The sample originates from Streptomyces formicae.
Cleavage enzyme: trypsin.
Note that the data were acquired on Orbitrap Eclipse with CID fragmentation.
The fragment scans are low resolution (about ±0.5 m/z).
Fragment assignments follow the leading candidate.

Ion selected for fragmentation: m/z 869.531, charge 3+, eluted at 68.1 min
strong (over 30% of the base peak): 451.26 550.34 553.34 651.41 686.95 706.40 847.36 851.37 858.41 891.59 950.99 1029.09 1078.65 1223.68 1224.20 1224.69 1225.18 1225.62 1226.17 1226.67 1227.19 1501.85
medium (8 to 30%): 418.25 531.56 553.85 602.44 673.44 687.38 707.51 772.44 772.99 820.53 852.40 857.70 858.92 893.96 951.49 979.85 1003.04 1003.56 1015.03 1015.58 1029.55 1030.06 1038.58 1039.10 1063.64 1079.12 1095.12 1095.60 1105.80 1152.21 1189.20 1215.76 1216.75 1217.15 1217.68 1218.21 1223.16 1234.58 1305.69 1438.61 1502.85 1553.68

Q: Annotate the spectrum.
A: [(451.26, "y1"), (550.34, "y2"), (706.40, "y4"), (820.53, "y5"), (891.59, "y6"), (1063.64, "y8"), (1234.58, "y10"), (1305.69, "y11"), (1501.85, "y13"), (1003.56, "y15++"), (1038.58, "y16++"), (1095.12, "y17++"), (418.25, "b1"), (602.44, "b3"), (673.44, "b4"), (1105.80, "b5"), (553.34, "b5++"), (651.41, "b7++"), (686.95, "b8++"), (772.44, "b10++"), (858.41, "b12++"), (893.96, "b13++"), (950.99, "b14++"), (979.85, "b15++"), (1029.09, "b16++"), (1078.65, "b17++"), (707.51, "y4 M+1"), (1502.85, "y13 M+1")]

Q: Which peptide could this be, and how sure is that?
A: (tmtpro)-LLAAK(tmtpro)PVAGNGDANGVVK(tmtpro)
How sure: high
Next best: none found

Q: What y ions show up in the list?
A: y1, y2, y4, y5, y6, y8, y10, y11, y13, y15, y16 and y17.